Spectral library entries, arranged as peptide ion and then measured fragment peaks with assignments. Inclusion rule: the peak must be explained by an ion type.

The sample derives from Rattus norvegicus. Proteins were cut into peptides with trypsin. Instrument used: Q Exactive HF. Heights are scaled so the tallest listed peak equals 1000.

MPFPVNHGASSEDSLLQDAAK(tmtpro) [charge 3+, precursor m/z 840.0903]
{1682.785, 117} b16
{1569.699, 255} b15
{1551.689, 230} b15-H2O
{1541.703, 263} a15
{1456.616, 752} b14
{1438.602, 989} b14-H2O
{1428.620, 114} a14
{1369.584, 553} b13
{1351.566, 88} b13-H2O
{1254.558, 170} b12
{1236.548, 61} b12-H2O
{1125.515, 83} b11
{1107.504, 81} b11-H2O
{1038.482, 113} b10
{1020.469, 50} b10-H2O
{951.451, 164} b9
{949.563, 226} y6
{880.410, 77} b8
{836.479, 565} y5
{823.391, 139} b7
{819.454, 335} y5-NH3
{818.469, 229} y5-H2O
{708.421, 1000} y4
{593.394, 728} y3
{576.288, 51} internal-PVNHGA
{522.357, 892} y2
{451.320, 873} y1
{376.169, 428} b3
{357.177, 89} internal-LQD
{315.130, 64} internal-QDA
{305.214, 74} whole tag
{245.128, 127} internal-PF
{244.093, 109} internal-QD
{242.150, 76} internal-LQ
{229.100, 104} b2
{217.133, 151} internal-PF-CO
{201.105, 108} a2
{120.081, 197} Imm-F
Estimated confidence: 0.99

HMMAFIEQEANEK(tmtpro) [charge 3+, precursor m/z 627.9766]
{1117.479, 69} b9
{988.435, 138} b8
{894.484, 86} y5
{877.466, 51} y5-NH3
{860.378, 434} b7
{832.384, 49} a7
{765.442, 244} y4
{748.416, 139} y4-NH3
{731.336, 781} b6
{713.322, 29} b6-H2O
{703.341, 186} a6
{694.405, 422} y3
{677.379, 158} y3-NH3
{618.252, 1000} b5
{590.257, 272} a5
{580.362, 329} y2
{562.351, 150} y2-H2O
{481.193, 38} internal-MMAF
{471.184, 406} b4
{451.320, 612} y1
{400.147, 140} b3
{382.136, 182} b3-H2O
{350.153, 47} internal-MAF
{334.125, 43} internal-MMA
{305.214, 184} whole tag
{269.107, 361} b2
{258.108, 183} internal-EQ
{243.134, 54} internal-IE
{241.112, 62} a2
{240.098, 283} internal-EQ-H2O
{230.113, 51} internal-EQ-CO
{186.087, 52} internal-AN
{120.081, 137} Imm-F
{110.071, 342} Imm-H
Estimated confidence: 0.99